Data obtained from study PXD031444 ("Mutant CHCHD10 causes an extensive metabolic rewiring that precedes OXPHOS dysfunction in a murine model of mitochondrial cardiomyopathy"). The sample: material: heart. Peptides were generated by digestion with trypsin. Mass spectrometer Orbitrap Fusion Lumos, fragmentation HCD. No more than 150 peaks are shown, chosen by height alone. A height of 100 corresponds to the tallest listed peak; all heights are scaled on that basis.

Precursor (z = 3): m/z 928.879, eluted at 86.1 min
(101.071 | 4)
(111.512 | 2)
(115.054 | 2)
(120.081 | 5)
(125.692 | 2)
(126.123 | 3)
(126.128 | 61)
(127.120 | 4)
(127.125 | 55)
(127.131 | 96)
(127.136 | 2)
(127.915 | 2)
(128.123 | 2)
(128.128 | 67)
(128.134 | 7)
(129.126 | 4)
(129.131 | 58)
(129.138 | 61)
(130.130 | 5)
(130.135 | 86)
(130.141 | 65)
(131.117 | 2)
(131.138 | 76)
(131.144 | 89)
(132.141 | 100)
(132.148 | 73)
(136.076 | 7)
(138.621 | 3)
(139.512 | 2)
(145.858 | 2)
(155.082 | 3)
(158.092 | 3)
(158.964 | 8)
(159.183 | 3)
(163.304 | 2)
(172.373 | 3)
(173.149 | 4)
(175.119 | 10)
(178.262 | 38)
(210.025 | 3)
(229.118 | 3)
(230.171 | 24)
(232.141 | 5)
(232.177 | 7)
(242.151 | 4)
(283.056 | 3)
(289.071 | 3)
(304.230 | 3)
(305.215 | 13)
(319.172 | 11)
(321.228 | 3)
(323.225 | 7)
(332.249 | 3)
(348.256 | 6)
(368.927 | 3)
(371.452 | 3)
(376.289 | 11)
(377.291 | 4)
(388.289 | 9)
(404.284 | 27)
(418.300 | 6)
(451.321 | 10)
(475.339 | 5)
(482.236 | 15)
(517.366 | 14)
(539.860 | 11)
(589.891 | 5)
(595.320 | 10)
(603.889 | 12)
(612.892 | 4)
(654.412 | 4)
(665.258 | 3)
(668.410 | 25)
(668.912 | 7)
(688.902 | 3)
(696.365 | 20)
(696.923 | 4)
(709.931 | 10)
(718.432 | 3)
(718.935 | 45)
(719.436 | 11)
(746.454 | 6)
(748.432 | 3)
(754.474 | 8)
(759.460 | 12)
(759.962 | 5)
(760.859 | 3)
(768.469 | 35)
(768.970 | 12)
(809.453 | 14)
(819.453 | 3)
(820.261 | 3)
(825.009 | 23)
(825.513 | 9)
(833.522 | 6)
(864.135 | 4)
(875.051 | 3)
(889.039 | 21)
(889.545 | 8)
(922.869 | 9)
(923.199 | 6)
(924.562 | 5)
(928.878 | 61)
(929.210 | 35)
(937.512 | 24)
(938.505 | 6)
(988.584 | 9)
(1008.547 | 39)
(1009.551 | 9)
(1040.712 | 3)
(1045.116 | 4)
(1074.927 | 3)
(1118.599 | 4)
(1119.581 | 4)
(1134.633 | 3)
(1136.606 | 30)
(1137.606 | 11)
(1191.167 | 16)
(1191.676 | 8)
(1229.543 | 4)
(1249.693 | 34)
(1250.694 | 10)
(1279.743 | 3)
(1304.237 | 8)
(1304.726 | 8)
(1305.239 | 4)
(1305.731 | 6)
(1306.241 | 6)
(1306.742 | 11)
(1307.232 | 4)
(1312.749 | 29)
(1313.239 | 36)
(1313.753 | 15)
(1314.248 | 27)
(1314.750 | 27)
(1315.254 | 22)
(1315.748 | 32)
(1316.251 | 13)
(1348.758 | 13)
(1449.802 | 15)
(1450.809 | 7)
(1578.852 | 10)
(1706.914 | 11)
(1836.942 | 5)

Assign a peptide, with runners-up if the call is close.
[TMTpro]-VLK[TMTpro]EQETVLQAQLTLYSGR
Confidence in the match: 99%

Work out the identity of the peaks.
y1+ +R 175.119
y2+ +G 232.141
y3+ +S 319.172
y4+ +Y 482.236
y5+ +L 595.320
y6+ +T 696.365
y7+ +L 809.453
y8+ +Q 937.512
y9+ +A 1008.547
y10+ +Q 1136.606
y11+ +L 1249.693
y12+ +V 1348.758
y13+ +T 1449.802
y14+ +E 1578.852
y15+ +Q 1706.914
y17++ +K[TMTpro]E 1134.633
y18++ +L 1191.167
b1+ +[TMTpro]-V 404.284
b2+ +L 517.366
b3++ +K[TMTpro] 475.339
b4++ +E 539.860
b5++ +Q 603.889
b6++ +E 668.410
b7++ +T 718.935
b8++ +V 768.469
b9++ +L 825.009
b10++ +Q 889.039
b11++ +A 924.562
b12++ +Q 988.584
y1-NH3+ 158.092
y10-H2O+ 1118.599
y10-NH3+ 1119.581
b7-H2O++ 709.931
b8-H2O++ 759.460
a1+ 376.289
precursor-H2O+++ 922.869
precursor+++ 928.878
int(LQ) 242.151
int(K[TMTpro]EQE) 819.453
imm(Q) 101.071
imm(Y) 136.076
tag ion 305.215
reporter ion 126.123
reporter ion 126.128
reporter ion 127.120
reporter ion 127.125
reporter ion 127.131
reporter ion 127.136
reporter ion 128.123
reporter ion 128.128
reporter ion 128.134
reporter ion 129.126
reporter ion 129.131
reporter ion 129.138
reporter ion 130.130
reporter ion 130.135
reporter ion 130.141
reporter ion 131.138
reporter ion 131.144
reporter ion 132.141
reporter ion 132.148
a1+ iso1 377.291
b6++ iso1 668.912
b7++ iso1 719.436
b8-H2O++ iso1 759.962
b8++ iso1 768.970
b9++ iso1 825.513
b10++ iso1 889.545
precursor-H2O+++ iso1 923.199
precursor+++ iso1 929.210
y9+ iso1 1009.551
y10+ iso1 1137.606
y18++ iso1 1191.676
y11+ iso1 1250.694
y13+ iso1 1450.809

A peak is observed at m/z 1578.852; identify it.
The ion y14+ gives the peak at m/z 1578.852; it corresponds to the last 14 residues (ETVLQAQLTLYSGR), charge 1+.